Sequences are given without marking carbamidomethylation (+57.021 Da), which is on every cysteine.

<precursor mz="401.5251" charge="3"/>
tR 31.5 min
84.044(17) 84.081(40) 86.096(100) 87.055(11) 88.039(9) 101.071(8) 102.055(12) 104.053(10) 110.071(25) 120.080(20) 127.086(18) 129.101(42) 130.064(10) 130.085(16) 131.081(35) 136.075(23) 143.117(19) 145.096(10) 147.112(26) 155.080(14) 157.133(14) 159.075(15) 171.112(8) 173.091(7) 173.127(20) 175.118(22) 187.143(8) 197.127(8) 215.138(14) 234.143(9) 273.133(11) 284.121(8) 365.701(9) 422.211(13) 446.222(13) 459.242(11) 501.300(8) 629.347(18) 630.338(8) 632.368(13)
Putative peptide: SAGPEMAQFHK (0.90)
PTMs: none
Formula: C52H79N15O16S
Calculated monoisotopic mass: 1201.5550 Da
Error: -1.3 ppm
Intensity explained: 39%
Cleavages seen: 3 of 10
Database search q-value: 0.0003
Protein match: Plakophilin 3a (PKP3, A0A671U3G5)
Marked peaks:
mz,ion
129.101,y1-H2O
84.081,immonium K-NH3
131.081,a2
147.112,y1
110.071,immonium H
120.080,immonium F
84.044,immonium E-H2O
130.085,y1-NH3
159.075,b2
102.055,immonium E
104.053,immonium M
101.071,immonium Q
630.338,y5

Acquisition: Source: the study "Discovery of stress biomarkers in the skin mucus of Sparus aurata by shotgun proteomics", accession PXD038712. The specimen is from Sparus aurata. Sample conditions: material: skin mucus; treatment: repeated net-handling. Digested with trypsin. Instrument = Q Exactive.